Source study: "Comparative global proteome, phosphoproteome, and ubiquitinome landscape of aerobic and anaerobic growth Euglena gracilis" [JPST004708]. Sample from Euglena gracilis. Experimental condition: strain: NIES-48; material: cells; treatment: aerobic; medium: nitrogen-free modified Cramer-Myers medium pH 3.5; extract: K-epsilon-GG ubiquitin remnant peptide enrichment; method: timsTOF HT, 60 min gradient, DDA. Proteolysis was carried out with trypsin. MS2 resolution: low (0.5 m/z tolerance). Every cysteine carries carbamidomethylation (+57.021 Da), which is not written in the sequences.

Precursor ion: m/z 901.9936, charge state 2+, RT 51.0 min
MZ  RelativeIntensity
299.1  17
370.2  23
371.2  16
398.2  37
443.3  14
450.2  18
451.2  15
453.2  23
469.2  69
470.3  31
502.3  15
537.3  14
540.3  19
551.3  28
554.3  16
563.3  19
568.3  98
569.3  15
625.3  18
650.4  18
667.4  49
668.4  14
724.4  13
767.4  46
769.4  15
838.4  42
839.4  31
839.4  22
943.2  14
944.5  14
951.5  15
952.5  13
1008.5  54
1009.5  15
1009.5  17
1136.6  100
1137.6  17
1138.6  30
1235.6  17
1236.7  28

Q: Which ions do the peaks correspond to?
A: b3+ = 299.1 | a4+ = 370.2 | b4+ = 398.2 | y4+ = 450.2 | b5+ = 469.2 | a6+ or y11++ = 540.3 | b6-NH3+ = 551.3 | y5+ = 563.3 | b6+ = 568.3 | b6+ M+1 = 569.3 | b7-NH3+ = 650.4 | b7+ = 667.4 | b7+ M+1 = 668.4 | b8+ = 724.4 | y7+ = 767.4 | y8+ = 838.4 | y9+ = 951.5 | y10+ = 1008.5 | y10+ M+1 = 1009.5 | y12+ = 1136.6 | y12+ M+1 = 1137.6 | y13+ = 1235.6

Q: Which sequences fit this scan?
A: ALNVAVVGAGLAGM[Oxidation]ITAMK, highly likely

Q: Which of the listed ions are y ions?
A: y4, y5, y7, y8, y9, y10, y12 and y13.

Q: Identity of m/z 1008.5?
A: The ion y10+ gives the peak at m/z 1008.5; it corresponds to the last 10 residues (GLAGMITAMK), charge 1+.

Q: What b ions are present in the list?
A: b3, b4, b5, b6, b7 and b8.